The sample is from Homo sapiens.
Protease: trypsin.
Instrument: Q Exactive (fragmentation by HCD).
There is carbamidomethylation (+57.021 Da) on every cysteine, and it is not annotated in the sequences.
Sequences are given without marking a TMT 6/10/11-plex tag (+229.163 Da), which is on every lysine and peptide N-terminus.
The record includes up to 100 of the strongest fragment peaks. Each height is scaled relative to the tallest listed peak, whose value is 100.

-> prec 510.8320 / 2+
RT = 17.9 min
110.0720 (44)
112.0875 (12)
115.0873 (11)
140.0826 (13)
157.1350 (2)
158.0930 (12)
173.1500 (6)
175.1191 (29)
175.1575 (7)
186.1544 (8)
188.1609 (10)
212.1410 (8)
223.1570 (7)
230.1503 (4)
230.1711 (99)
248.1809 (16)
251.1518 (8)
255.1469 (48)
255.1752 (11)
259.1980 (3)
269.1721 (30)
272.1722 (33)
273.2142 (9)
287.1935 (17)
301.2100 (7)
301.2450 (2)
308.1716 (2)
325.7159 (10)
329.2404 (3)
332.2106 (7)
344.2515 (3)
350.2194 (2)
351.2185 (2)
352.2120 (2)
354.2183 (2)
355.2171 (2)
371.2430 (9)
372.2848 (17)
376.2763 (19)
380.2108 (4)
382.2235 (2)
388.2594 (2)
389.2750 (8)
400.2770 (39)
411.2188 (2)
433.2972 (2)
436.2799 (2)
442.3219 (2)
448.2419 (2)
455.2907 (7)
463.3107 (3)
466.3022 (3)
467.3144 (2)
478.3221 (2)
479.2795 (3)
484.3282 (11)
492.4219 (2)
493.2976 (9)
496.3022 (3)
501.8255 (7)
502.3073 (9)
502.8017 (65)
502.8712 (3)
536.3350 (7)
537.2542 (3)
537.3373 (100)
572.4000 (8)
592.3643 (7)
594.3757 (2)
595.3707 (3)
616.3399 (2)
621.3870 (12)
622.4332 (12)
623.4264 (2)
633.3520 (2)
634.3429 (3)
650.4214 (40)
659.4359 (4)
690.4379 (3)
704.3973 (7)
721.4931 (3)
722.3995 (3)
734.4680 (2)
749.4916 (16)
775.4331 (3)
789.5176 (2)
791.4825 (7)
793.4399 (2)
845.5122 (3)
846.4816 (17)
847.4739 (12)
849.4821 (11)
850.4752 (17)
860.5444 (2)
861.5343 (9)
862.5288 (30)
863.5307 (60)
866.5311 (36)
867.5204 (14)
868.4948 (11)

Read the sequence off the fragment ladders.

The precursor has m/z 510.8320 and charge 2+, which gives a neutral mass of 1019.649 Da.

y ladder (C-terminus first), start = water + proton (19.018):
y1 175.1191: +156.1013 = R
y2 272.1722: +97.0531 = P
y3 371.2430: +99.0708 = V
y4 484.3282: +113.0852 = L/I
y5 621.3870: +137.0588 = H
y6 734.4680: +113.0810 = L/I
Subtract the last y ion from the whole peptide (MH+): 286.19 = G with the terminal +229.16

The b series goes from the N-terminus, and its starting value is a proton (1.007):
b1 287.1935: +286.1862 = G with the terminal +229.16
b2 400.2770: +113.0835 = L/I
b3 537.3373: +137.0603 = H
b4 650.4214: +113.0841 = L/I
b5 749.4916: +99.0702 = V
Between the last b ion and the whole peptide (MH+ - H2O): 253.15 = a gap that could be P + R

The spectrum matches GLHIVPR, whose calculated mass is 1019.644 Da. The mass differences alone cannot distinguish L from I.

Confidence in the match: 99%
Ion assignments: y1 +R 175.12, y2 +P 272.17, y3 +V 371.24, y4 +I 484.33, y5 +H 621.39, y6 +L 734.47, b1 +G 287.19, b2 +L 400.28, b3 +H 537.34, b4 +I 650.42, b4++ 325.72, b5 +V 749.49, y1-NH3 158.09, y2-NH3 255.15, y3-NH3 354.22, a1 259.20, a2 372.28, a5 721.49, p-H2O++ 501.83, int HIV 350.22, imm H 110.07, imm R-NH3 112.09, cleaved tag 230.17